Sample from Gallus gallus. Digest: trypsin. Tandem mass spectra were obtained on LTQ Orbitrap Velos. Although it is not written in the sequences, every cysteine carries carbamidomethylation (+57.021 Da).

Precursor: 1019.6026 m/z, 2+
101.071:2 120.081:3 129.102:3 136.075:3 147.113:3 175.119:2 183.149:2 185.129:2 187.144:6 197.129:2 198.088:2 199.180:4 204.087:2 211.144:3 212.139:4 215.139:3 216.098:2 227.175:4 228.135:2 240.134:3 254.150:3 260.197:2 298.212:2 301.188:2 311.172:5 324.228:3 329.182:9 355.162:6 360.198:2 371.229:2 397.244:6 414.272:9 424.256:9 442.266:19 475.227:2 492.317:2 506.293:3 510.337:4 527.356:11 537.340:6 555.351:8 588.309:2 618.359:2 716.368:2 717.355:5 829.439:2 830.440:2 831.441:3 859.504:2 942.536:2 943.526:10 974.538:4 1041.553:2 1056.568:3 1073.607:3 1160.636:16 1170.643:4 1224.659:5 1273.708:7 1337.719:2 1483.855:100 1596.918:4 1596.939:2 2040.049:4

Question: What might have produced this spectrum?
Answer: LLGSALPLLSVDQLQMVLK, almost certain, 99%

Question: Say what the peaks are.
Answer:
1483.86  y13
442.27  b5
1160.64  y10
527.36  a6
424.26  b5-H2O
329.18  internal LGSA
414.27  a5
555.35  b6
1273.71  y11
537.34  b6-H2O
227.18  b2
199.18  a2
974.54  y8
129.10  y1-H2O
211.14  internal LP
1073.61  y9
1056.57  y9-NH3
324.23  internal LPL
147.11  y1
198.09  internal GSA-H2O
216.10  internal GSA
101.07  immonium Q
1596.94  y14
183.15  internal LP-CO
260.20  y2
859.50  y7
371.23  b4
618.36  y5
185.13  internal AL

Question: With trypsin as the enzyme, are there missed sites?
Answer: No site was missed.

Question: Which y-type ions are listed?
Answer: y1, y2, y5, y7, y8, y9, y10, y11, y13 and y14.

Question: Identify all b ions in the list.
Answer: b2, b4, b5 and b6.

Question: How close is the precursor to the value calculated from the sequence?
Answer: Against the calculated m/z of 1019.6027, the error is -0.1 ppm.